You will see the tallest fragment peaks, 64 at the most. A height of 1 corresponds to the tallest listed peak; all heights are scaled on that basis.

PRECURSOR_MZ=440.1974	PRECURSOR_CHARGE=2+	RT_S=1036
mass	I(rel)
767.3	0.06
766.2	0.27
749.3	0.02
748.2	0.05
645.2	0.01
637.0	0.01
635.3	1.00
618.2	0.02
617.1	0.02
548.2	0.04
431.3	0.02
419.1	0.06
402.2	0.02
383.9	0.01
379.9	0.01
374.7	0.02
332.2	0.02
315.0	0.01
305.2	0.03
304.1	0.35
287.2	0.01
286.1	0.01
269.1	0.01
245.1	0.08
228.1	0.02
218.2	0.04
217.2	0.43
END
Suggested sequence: LMSEDER
Match confidence: near certain, 99%
Calculated mass: 878.3804 Da
Error: -0.2 ppm
Matched intensity: 88%
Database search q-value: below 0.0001
Source protein: Vegetative catalase (katA, P26901)
Taxon: Bacillus subtilis
Neutral mass: 878.380 Da
Order not fixed by the main ion series: D5-R7
Annotation: 217.2 [a2+] | 245.1 [b2+] | 304.1 [y2+ or a3+] | 332.2 [b3+] | 419.1 [y3+] | 431.3 [precursor-H2O++] | 635.3 [y5+] | 748.2 [y6-H2O+] | 766.2 [y6+] | 767.3 [y6+ iso1]

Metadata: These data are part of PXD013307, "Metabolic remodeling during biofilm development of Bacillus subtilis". This sample is of Bacillus subtilis subsp. subtilis NCIB 3610 = ATCC 6051 = DSM 10 origin. Conditions of this sample: strain: NCIB 3610; material: pellicle biofilm cells; time: 32 h. Proteins were digested with trypsin. Fragmentation used: HCD. Expect fragment mass errors of up to 0.5 m/z.